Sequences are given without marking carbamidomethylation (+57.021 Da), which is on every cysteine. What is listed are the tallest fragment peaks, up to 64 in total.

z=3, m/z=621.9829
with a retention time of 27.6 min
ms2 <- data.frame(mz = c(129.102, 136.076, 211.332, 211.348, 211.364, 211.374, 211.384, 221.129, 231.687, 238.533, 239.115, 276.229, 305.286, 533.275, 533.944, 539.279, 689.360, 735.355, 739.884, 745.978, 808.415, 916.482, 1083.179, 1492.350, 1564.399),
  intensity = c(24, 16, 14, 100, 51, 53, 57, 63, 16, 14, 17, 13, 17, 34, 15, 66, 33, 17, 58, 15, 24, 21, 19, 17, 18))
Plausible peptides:
  TFHTGGVFTGEVARQEK 90%
Chemical formula: C82H126N24O26
Error: -0.3 ppm
Share of listed intensity explained: 36%
Cleavages seen: 4 of 16
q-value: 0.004
Protein: DNA-directed RNA polymerase subunit beta' (rpoC2, P73334)
Species: Synechocystis sp.
Neutral mass: 1862.927 Da
Marked peaks:
y1-H2O: 129.102
a2: 221.129
y15^3: 539.279
y13^2: 689.360
y14^2: 739.884
y15^2: 808.415
y8: 916.482

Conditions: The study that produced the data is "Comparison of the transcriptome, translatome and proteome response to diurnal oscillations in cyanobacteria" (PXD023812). In terms of species, the sample is from Synechocystis sp. PCC 6803 substr. GT-I. Digestion: trypsin. Fragment spectra were generated by HCD and measured on Q Exactive HF.